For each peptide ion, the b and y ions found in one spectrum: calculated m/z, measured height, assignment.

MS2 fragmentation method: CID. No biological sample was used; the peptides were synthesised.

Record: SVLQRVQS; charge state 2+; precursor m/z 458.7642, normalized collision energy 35
187.108 260 b2
234.108 120 y2
300.192 120 b3
333.177 80 y3
342.214 50 b6(2+)
365.714 939 y6(2+)
406.243 999 b7(2+)
415.248 40 y7(2+)
428.250 90 b4
489.278 170 y4
584.352 110 b5
617.337 310 y5
683.420 310 b6
730.421 529 y6
811.478 40 b7

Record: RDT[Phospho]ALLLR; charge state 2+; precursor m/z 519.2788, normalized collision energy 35
175.119 100 y1
272.135 260 b2
288.203 90 y2
383.715 10 y6(2+)
401.287 210 y3
453.149 190 b3
514.371 80 y4
585.408 999 y5
637.271 130 b5
750.355 120 b6
766.422 110 y6
863.439 130 b7
881.449 20 y7

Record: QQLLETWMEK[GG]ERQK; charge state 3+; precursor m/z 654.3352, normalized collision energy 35
257.124 10 b2
401.730 50 y5(2+)
431.272 70 y3
466.251 130 y6(2+)
531.772 70 y7(2+)
560.315 40 y4
612.335 20 b5
624.811 90 y8(2+)
675.335 340 y9(2+)
739.856 999 y10(2+)
796.398 629 y11(2+)
802.453 20 y5
843.917 30 b12(2+)
852.941 340 y12(2+)
899.462 80 b7
907.946 50 b13(2+)
916.970 10 y13(2+)
931.496 30 y6
1062.536 10 y7

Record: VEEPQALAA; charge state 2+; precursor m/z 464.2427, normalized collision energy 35
161.092 290 y2
229.118 64 b2
274.176 161 y3
345.213 129 y4
358.161 193 b3
455.214 483 b4
570.325 258 y6
583.272 193 b5
654.309 322 b6
767.393 999 b7
838.430 161 b8

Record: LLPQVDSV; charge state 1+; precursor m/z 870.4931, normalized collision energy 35
452.287 10 b4
551.355 70 b5
644.325 999 y6
666.382 30 b6
753.414 80 b7

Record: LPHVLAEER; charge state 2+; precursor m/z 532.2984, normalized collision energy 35
175.119 10 y1
304.162 50 y2
348.203 10 b3
427.230 999 y7(2+)
447.271 20 b4
475.756 70 y8(2+)
504.241 60 y4
560.355 10 b5
617.325 130 y5
716.394 50 y6
760.435 30 b7
853.453 30 y7

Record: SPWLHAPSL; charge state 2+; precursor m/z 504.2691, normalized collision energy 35
185.092 160 b2
219.134 100 y2
316.187 549 y3
346.679 50 b6(2+)
371.171 160 b3
387.224 310 y4
395.206 210 b7(2+)
412.227 999 y7(2+)
438.722 559 b8(2+)
460.753 639 y8(2+)
484.255 130 b4
524.283 190 y5
621.314 250 b5
637.367 240 y6
692.352 639 b6
789.404 90 b7
823.446 430 y7
876.436 180 b8

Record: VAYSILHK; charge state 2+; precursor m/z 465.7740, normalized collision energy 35
147.113 40 y1
171.113 180 b2
284.172 60 y2
334.176 50 b3
380.721 689 y6(2+)
397.256 100 y3
416.240 320 y7(2+)
421.208 30 b4
510.340 80 y4
534.292 30 b5
597.372 320 y5
647.376 20 b6
760.435 999 y6
784.435 150 b7
831.472 180 y7

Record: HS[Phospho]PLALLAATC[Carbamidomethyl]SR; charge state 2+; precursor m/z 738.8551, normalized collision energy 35
262.151 70 y2
305.065 490 b2
389.697 60 y7(2+)
402.117 10 b3
422.182 90 y3
442.225 20 b8(2+)
477.744 20 b9(2+)
515.201 250 b4
523.229 340 y4
538.300 20 y10(2+)
586.238 360 b5
586.826 160 y11(2+)
594.266 400 y5
608.283 80 b11(2+)
651.799 20 b12(2+)
665.304 749 y6
670.326 90 y12(2+)
699.323 579 b6
778.388 729 y7
812.407 230 b7
883.444 180 b8
891.472 759 y8
954.481 200 b9
962.509 440 y9
1055.529 50 b10
1075.593 40 y10
1172.646 999 y11
1215.559 10 b11
1302.591 20 b12
1339.644 60 y12

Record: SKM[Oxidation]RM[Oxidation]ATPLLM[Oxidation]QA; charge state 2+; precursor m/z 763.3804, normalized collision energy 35
365.149 166 y3
478.233 111 y4
519.271 28 b4
581.310 111 b10(2+)
582.299 28 y10(2+)
591.317 111 y5
654.827 389 b11(2+)
655.817 139 y11(2+)
666.306 28 b5
688.370 999 y6
718.857 666 b12(2+)
719.864 55 y12(2+)
737.343 139 b6
789.417 83 y7
838.391 416 b7
1048.528 278 b9
1161.612 333 b10
1308.647 83 b11

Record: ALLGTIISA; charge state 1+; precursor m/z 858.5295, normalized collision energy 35
298.213 48 b3
456.282 161 b5
561.324 48 y6
569.366 886 b6
674.408 210 y7
682.450 999 b7
769.482 612 b8

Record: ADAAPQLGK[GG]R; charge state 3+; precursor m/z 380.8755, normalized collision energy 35
187.071 160 b2
237.643 20 y3(2+)
258.108 60 b3
294.185 30 y4(2+)
329.146 70 b4
406.741 819 y6(2+)
417.257 10 y2
442.259 160 y7(2+)
474.278 90 y3
477.778 999 y8(2+)
535.291 100 y9(2+)
554.257 40 b6
587.362 50 y4

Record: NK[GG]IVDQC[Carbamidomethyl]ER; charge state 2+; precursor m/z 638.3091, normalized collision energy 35
296.629 20 y4(2+)
304.162 30 y2
342.687 10 b5(2+)
354.142 20 y5(2+)
357.188 529 b2
403.677 10 y6(2+)
464.192 160 y3
470.272 519 b3
551.253 40 b8(2+)
569.341 360 b4
581.288 679 y8(2+)
592.251 400 y4
684.367 230 b5
707.278 719 y5
806.346 819 y6
812.426 70 b6
919.430 999 y7
972.457 40 b7
1101.499 60 b8